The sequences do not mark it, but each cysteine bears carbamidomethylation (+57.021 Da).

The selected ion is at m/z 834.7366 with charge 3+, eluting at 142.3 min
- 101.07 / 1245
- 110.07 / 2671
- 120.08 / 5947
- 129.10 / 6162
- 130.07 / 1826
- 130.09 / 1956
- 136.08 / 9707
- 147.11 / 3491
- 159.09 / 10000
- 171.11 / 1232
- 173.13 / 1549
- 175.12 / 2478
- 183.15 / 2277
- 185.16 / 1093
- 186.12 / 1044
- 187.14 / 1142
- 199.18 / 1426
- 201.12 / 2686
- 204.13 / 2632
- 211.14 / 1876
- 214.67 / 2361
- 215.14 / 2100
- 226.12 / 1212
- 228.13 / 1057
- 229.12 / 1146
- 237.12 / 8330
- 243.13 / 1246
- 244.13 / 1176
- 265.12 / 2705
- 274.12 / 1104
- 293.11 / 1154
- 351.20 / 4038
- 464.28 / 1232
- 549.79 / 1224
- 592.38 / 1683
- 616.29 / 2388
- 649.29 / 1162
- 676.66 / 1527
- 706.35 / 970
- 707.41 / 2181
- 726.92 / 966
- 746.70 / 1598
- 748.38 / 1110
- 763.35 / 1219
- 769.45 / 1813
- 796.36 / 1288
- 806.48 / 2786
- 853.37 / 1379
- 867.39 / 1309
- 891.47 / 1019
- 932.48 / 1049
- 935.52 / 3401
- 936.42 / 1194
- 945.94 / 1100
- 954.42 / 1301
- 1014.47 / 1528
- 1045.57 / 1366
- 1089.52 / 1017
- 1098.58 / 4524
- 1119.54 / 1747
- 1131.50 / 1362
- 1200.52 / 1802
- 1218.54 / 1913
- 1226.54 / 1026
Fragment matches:
159.09,Imm-W
136.08,Imm-Y
237.12,a2
129.10,y1-H2O
120.08,Imm-F
1098.58,y9
351.20,y3
147.11,y1
935.52,y8
806.48,y7
265.12,b2
201.12,internal EV-CO
110.07,Imm-H
204.13,y2
183.15,internal PL-CO
707.41,y6
130.09,y1-NH3
1218.54,b11
211.14,internal PL
1200.52,b11-H2O
1119.54,y19^2+
592.38,y5
746.70,y19^3+
1014.47,y17^2+
1131.50,b10
464.28,y4
549.79,y9^2+
244.13,internal DK
649.29,internal PLHGDE
293.11,internal YE
229.12,internal EV
274.12,internal SW
945.94,y16^2+
186.12,y2-H2O
Candidates, best first:
* TYPLHGDEFASWYEVDKIFGK	confident, 99%
Modifications: none
Formula: C119H164N26O34
Theoretical neutral mass: 2501.1903 Da
Precursor mass error: -0.9 ppm
Explained intensity: 70%
Bonds covered: 14 of 20
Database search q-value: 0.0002
Order taken from the database: T1-Y2, P3-L4, G6-A10

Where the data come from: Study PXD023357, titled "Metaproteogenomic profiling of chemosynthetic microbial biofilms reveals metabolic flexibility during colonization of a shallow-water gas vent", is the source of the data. Sample details: organism: microbial mat metagenome (Epsilon- and Gammaproteobacteria); material: filamentous microbial biofilm; setting: shallow-water marine gas vent, about 3 m depth; extract: total protein, Laemmli buffer and urea, in-gel trypsin digest; method: label-free nanoLC-MS/MS, C18, Q Exactive HF, data-dependent acquisition. The protease here was trypsin.